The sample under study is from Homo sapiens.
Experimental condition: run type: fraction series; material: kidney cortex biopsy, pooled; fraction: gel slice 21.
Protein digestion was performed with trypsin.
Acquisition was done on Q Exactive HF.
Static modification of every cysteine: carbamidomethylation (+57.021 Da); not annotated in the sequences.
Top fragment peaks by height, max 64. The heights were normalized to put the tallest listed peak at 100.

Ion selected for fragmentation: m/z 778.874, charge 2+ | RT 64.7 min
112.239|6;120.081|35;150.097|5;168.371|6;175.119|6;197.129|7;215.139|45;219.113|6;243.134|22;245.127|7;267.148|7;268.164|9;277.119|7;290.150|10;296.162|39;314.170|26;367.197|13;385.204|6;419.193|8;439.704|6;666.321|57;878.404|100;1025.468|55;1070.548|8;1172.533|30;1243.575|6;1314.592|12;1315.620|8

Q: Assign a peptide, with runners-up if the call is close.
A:
* EIAAFFPDFSEQR, 99%

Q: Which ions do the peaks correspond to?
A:
  120.081 Imm-F
  175.119 y1
  215.139 a2
  219.113 internal AF
  243.134 b2
  245.127 internal FP
  290.150 internal AAF
  296.162 b3-18
  314.170 b3
  367.197 b4-18
  385.204 b4
  439.704 y7(2+)
  666.321 y5
  878.404 y7
  1025.468 y8
  1172.533 y9
  1243.575 y10

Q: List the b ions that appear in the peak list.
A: b2, b3 and b4.